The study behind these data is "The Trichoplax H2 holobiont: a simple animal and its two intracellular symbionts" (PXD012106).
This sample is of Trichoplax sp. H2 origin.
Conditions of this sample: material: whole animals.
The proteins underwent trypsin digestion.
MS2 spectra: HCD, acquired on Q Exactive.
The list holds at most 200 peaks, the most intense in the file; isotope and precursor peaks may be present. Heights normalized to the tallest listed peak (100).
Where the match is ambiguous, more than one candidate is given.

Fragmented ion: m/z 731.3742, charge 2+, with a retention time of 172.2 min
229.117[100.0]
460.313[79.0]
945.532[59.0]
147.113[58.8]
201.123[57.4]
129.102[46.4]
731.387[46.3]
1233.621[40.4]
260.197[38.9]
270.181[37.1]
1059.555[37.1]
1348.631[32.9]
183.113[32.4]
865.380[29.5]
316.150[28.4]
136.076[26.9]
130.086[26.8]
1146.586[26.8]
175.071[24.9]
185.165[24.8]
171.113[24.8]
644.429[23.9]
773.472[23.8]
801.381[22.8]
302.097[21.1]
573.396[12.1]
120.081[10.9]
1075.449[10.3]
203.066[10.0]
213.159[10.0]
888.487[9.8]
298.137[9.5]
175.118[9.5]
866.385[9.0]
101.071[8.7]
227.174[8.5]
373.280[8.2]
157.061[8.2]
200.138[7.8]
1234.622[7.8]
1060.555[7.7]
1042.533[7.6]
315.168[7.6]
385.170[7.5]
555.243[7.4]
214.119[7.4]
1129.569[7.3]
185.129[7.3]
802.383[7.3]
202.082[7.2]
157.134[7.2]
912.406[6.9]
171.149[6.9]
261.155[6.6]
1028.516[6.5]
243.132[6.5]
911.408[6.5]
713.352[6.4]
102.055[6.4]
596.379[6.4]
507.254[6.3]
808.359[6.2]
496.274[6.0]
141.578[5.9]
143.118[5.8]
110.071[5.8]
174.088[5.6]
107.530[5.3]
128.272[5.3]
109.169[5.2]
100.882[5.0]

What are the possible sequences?
IDSSNGDEAISIIK
Assignment confidence: firm, 99%

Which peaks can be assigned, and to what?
[(147.113, "y1"), (260.197, "y2"), (373.280, "y3"), (460.313, "y4"), (573.396, "y5"), (644.429, "y6"), (773.472, "y7"), (888.487, "y8"), (945.532, "y9"), (1059.555, "y10"), (1146.586, "y11"), (1233.621, "y12"), (1348.631, "y13"), (229.117, "b2"), (316.150, "b3"), (129.102, "y1-H2O"), (130.086, "y1-NH3"), (1042.533, "y10-NH3"), (1129.569, "y11-NH3"), (298.137, "b3-H2O"), (385.170, "b4-H2O"), (201.123, "a2"), (157.061, "int. SS-H2O"), (157.134, "int. AI-CO"), (174.088, "int. SN-CO"), (175.071, "int. SS"), (185.129, "int. AI"), (202.082, "int. SN"), (203.066, "int. DS"), (227.174, "int. II"), (302.097, "int. GDE"), (102.055, "imm. E"), (1060.555, "y10 iso1"), (1234.622, "y12 iso1")]

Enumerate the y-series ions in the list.
y1, y2, y3, y4, y5, y6, y7, y8, y9, y10, y11, y12 and y13.